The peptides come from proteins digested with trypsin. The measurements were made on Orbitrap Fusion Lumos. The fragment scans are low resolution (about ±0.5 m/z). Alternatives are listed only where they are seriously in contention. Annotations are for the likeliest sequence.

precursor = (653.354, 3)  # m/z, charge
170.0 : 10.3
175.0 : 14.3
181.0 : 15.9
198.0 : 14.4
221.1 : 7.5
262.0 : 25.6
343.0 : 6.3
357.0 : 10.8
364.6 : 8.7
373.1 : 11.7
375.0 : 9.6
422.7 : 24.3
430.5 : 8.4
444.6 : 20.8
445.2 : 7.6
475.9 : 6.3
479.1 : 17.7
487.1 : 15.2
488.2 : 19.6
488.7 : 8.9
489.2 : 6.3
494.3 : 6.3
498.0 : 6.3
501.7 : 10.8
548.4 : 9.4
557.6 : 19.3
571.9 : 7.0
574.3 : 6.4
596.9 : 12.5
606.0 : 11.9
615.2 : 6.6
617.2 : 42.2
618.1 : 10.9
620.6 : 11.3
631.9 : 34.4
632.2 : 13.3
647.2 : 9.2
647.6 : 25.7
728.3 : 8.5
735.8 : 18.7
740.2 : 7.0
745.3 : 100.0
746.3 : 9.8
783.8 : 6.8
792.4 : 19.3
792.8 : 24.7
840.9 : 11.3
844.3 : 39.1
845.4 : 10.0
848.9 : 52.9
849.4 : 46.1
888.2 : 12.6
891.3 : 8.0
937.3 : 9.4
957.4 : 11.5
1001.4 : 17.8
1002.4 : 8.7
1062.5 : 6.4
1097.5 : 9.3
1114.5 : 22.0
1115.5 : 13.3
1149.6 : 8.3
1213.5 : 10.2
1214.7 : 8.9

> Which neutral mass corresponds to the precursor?
That works out to 1957.040 Da: (m/z − 1.00728) × 3.

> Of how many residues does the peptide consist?
Residue count: 16.

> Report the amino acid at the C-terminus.
Residue: arginine (R).

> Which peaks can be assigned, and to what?
y1 +R at 175.0 | y5 at 617.2 | y6 +Q at 745.3 | y6²⁺ at 373.1 | y7 +V at 844.3 | y7²⁺ at 422.7 | y8 +L at 957.4 | y8²⁺ at 479.1 | y13²⁺ at 792.8 | y14²⁺ +L at 848.9 | y15³⁺ +M[Oxidation] at 615.2 | b2 +NM[Oxidation] at 262.0 | b3 +L at 375.0 | b7 at 888.2 | b7²⁺ at 444.6 | b8 +L at 1001.4 | b8²⁺ at 501.7 | b9 +L at 1114.5 | b9²⁺ at 557.6 | b10 +V at 1213.5 | y6-NH3 at 728.3 | b3-H2O at 357.0 | b9-NH3 at 1097.5 | y4 or b4 at 488.2 | y12²⁺ or b12²⁺ at 735.8 | precursor-H2O³⁺ at 647.6 | y5 M+1 at 618.1 | y6 M+1 at 746.3 | y7 M+1 at 845.4 | b8 M+1 at 1002.4 | b9 M+1 at 1115.5 | b10 M+1 at 1214.7

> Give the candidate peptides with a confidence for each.
NM[Oxidation]LIDRELLVQEANKR
Certainty: 99%
Competing matches: none

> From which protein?
peptidylprolyl isomerase (H16_A1514, Q0KBH5), residues 60 to 75.

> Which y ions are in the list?
y1, y5, y6, y7, y8, y13, y14 and y15.

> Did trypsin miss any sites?
The chain stayed uncut after R6 and K15, which makes 2.

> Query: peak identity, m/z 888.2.
At m/z 888.2: b7, corresponding to the first 7 residues (NMLIDRE), charge 1+.